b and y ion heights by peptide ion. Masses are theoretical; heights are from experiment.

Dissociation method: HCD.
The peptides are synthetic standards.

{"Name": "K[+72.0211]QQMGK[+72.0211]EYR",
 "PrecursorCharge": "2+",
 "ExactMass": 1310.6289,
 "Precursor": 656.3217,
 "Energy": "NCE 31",
 "msms": [[175.119, 61, "y1"], [329.182, 50, "b2"], [338.182, 32, "y2"], [457.241, 27, "b3"], [467.225, 11, "y3"], [569.266, 3, "b8++"], [588.281, 6, "b4"], [645.302, 2, "b5"], [667.341, 4, "y4"], [724.362, 44, "y5"], [855.403, 43, "y6"], [983.461, 100, "y7"], [1111.520, 22, "y8"]]}

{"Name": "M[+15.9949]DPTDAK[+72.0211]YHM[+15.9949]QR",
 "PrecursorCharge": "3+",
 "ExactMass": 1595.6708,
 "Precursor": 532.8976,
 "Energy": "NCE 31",
 "msms": [[175.119, 9, "y1"], [263.070, 61, "b2"], [294.140, 6, "y4++"], [303.178, 13, "y2"], [360.122, 4, "b3"], [375.671, 5, "y5++"], [450.213, 16, "y3"], [461.170, 1, "b4"], [475.729, 9, "y6++"], [511.248, 18, "y7++"], [568.761, 22, "y8++"], [576.197, 1, "b5"], [587.272, 36, "y4"], [619.285, 28, "y9++"], [647.234, 2, "b6"], [667.812, 100, "y10++"], [725.325, 10, "y11++"], [750.335, 31, "y5"], [950.451, 9, "y6"], [1021.488, 3, "y7"], [1136.515, 5, "y8"], [1237.563, 1, "y9"]]}

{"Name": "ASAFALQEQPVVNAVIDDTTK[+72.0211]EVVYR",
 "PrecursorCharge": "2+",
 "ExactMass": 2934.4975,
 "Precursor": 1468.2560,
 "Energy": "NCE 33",
 "msms": [[159.076, 4, "b2"], [175.119, 46, "y1"], [230.114, 23, "b3"], [338.182, 50, "y2"], [377.182, 64, "b4"], [437.251, 54, "y3"], [448.219, 71, "b5"], [536.319, 46, "y4"], [561.303, 64, "b6"], [665.362, 34, "y5"], [689.362, 24, "b7"], [818.404, 41, "b8"], [865.478, 25, "y6"], [946.463, 26, "b9"], [966.525, 27, "y7"], [1043.516, 5, "b10"], [1067.573, 100, "y8"], [1182.600, 83, "y9"], [1297.627, 76, "y10"], [1410.711, 87, "y11"], [1426.733, 6, "b14"], [1509.780, 42, "y12"], [1580.817, 39, "y13"], [1694.859, 55, "y14"], [1793.928, 31, "y15"], [1990.049, 84, "y17"]]}

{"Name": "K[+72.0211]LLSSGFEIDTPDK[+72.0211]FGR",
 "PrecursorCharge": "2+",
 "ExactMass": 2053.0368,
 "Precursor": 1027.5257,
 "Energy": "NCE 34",
 "msms": [[175.119, 29, "y1"], [232.140, 14, "y2"], [314.207, 81, "b2"], [379.209, 12, "y3"], [427.292, 68, "b3"], [514.324, 4, "b4"], [579.325, 65, "y4"], [694.352, 5, "y5"], [791.405, 59, "y6"], [805.445, 3, "b7"], [892.452, 100, "y7"], [1007.479, 52, "y8"], [1120.563, 40, "y9"], [1249.606, 34, "y10"], [1396.674, 16, "y11"], [1453.696, 36, "y12"], [1540.728, 33, "y13"], [1627.760, 48, "y14"], [1740.844, 24, "y15"], [1853.928, 4, "y16"]]}

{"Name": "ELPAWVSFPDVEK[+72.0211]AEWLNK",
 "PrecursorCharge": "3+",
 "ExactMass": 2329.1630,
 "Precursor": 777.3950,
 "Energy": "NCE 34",
 "msms": [[147.113, 51, "y1"], [243.134, 22, "b2"], [261.156, 88, "y2"], [374.240, 58, "y3"], [411.224, 21, "b4"], [560.319, 81, "y4"], [597.303, 23, "b5"], [689.362, 62, "y5"], [696.372, 21, "b6"], [700.856, 37, "y11++"], [760.399, 100, "y6"], [960.515, 73, "y7"], [1089.557, 56, "y8"], [1188.626, 28, "y9"], [1303.653, 31, "y10"], [1400.706, 42, "y11"], [1634.806, 11, "y13"]]}

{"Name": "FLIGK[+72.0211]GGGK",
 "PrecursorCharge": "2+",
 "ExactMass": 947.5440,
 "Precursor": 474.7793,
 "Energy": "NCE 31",
 "msms": [[147.113, 6, "y1"], [204.134, 3, "y2"], [259.650, 1, "y5++"], [261.156, 51, "y3"], [261.160, 51, "b2"], [318.177, 19, "y4"], [344.703, 12, "y7++"], [344.705, 12, "b6++"], [374.244, 1, "b3"], [401.245, 1, "y8++"], [518.293, 10, "y5"], [575.315, 70, "y6"], [688.399, 100, "y7"], [688.403, 100, "b6"], [801.483, 14, "y8"], [802.446, 1, "b8"]]}

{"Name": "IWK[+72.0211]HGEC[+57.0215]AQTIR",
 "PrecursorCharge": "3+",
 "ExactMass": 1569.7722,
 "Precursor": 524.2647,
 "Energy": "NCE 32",
 "msms": [[175.119, 93, "y1"], [259.158, 1, "y4++"], [288.203, 29, "y2"], [300.171, 31, "b2"], [319.176, 7, "b4++"], [389.251, 80, "y3"], [467.724, 5, "y8++"], [500.287, 37, "b3"], [517.309, 100, "y4"], [588.346, 61, "y5"], [694.367, 4, "b5"], [729.351, 1, "y11++"], [748.377, 9, "y6"], [823.410, 16, "b6"], [877.420, 4, "y7"], [934.441, 16, "y8"], [1182.536, 1, "b9"]]}

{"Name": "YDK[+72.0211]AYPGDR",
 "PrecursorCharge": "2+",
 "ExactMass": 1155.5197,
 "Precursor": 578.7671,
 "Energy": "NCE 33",
 "msms": [[175.119, 31, "y1"], [279.098, 7, "b2"], [290.146, 1, "y2"], [347.167, 5, "y3"], [434.198, 1, "b7++"], [439.722, 5, "y7++"], [444.220, 100, "y4"], [479.214, 37, "b3"], [550.251, 9, "b4"], [607.283, 69, "y5"], [678.321, 88, "y6"], [713.314, 2, "b5"], [878.437, 35, "y7"], [993.464, 32, "y8"]]}

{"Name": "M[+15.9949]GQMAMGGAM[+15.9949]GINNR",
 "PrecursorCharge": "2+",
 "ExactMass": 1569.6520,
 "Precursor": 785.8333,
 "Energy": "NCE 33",
 "msms": [[175.119, 47, "y1"], [205.064, 18, "b2"], [333.123, 86, "b3"], [403.205, 50, "y3"], [464.163, 21, "b4"], [573.310, 53, "y5"], [848.404, 24, "y8"], [905.426, 100, "y9"], [1036.466, 86, "y10"], [1107.503, 47, "y11"], [1238.544, 32, "y12"]]}

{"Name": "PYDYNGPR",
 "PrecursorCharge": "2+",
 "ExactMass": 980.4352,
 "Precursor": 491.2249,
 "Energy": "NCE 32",
 "msms": [[175.119, 15, "y1"], [222.122, 1, "y4++"], [261.123, 13, "b2"], [272.172, 9, "y2"], [329.193, 10, "y3"], [376.150, 16, "b3"], [443.236, 14, "y4"], [539.214, 1, "b4"], [606.299, 41, "y5"], [653.257, 1, "b5"], [710.278, 1, "b6"], [721.326, 100, "y6"], [884.390, 67, "y7"]]}

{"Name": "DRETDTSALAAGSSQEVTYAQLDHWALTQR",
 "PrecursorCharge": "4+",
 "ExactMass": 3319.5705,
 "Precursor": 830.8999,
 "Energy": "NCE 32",
 "msms": [[175.119, 15, "y1"], [303.178, 5, "y2"], [359.654, 2, "b6++"], [403.170, 3, "b7++"], [404.225, 16, "y3"], [438.688, 25, "b8++"], [456.246, 4, "y7++"], [495.230, 29, "b9++"], [502.226, 4, "b4"], [513.759, 1, "y8++"], [517.309, 13, "y4"], [530.749, 15, "b10++"], [566.267, 5, "b11++"], [570.301, 4, "y9++"], [588.346, 10, "y5"], [594.778, 3, "b12++"], [617.253, 8, "b5"], [634.331, 1, "y10++"], [638.294, 3, "b13++"], [669.849, 8, "y11++"], [718.300, 11, "b6"], [745.840, 2, "b15++"], [751.381, 9, "y12++"], [754.370, 2, "y20+++"], [774.426, 12, "y6"], [778.049, 1, "y21+++"], [801.905, 29, "y13++"], [805.332, 11, "b7"], [810.361, 1, "b16++"], [815.743, 1, "y22+++"], [839.422, 1, "y23+++"], [851.439, 33, "y14++"], [876.369, 100, "b8"], [910.419, 1, "b18++"], [911.485, 11, "y7"], [915.960, 18, "y15++"], [974.141, 2, "y27+++"], [979.990, 11, "y16++"], [989.453, 31, "b9"], [1023.506, 15, "y17++"], [1026.512, 10, "y8"], [1060.491, 23, "b10"], [1067.022, 14, "y18++"], [1095.532, 38, "y19++"], [1131.051, 21, "y20++"], [1131.528, 48, "b11"], [1139.596, 12, "y9"], [1166.569, 17, "y21++"], [1188.549, 4, "b12"], [1223.111, 3, "y22++"], [1258.630, 6, "y23++"], [1267.654, 9, "y10"], [1275.581, 2, "b13"], [1338.691, 16, "y11"], [1362.613, 2, "b14"], [1490.672, 1, "b15"], [1501.755, 6, "y12"], [1602.802, 6, "y13"], [1701.871, 2, "y14"], [1830.913, 1, "y15"]]}